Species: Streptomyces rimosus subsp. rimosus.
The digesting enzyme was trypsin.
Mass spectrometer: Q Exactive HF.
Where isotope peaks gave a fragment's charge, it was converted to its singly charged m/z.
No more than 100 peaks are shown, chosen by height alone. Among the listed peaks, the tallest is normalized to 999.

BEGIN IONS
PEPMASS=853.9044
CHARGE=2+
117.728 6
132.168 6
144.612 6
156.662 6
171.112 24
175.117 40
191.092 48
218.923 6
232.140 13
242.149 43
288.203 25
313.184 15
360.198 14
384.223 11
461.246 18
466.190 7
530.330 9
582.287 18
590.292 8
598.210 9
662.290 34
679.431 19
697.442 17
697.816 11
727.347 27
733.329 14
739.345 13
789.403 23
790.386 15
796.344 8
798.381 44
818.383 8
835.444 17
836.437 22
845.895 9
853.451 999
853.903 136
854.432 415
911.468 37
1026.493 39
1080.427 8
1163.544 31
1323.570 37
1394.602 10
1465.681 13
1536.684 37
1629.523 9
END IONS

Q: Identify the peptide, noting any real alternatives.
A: AVAAAC(cam)HDLAHETAGGR, almost certain

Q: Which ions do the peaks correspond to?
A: 171.112 -> b2; 175.117 -> y1; 232.140 -> y2; 242.149 -> b3; 313.184 -> b4; 360.198 -> y4; 384.223 -> b5; 461.246 -> y5; 582.287 -> y11++; 590.292 -> y6; 662.290 -> y12++; 697.816 -> y13++; 727.347 -> y7; 733.329 -> y14++; 796.344 -> b8; 798.381 -> y8; 818.383 -> y16++; 853.903 -> parent++; 911.468 -> y9; 1026.493 -> y10; 1163.544 -> y11; 1323.570 -> y12; 1394.602 -> y13; 1465.681 -> y14; 1536.684 -> y15

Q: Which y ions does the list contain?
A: y1, y2, y4, y5, y6, y7, y8, y9, y10, y11, y12, y13, y14, y15 and y16.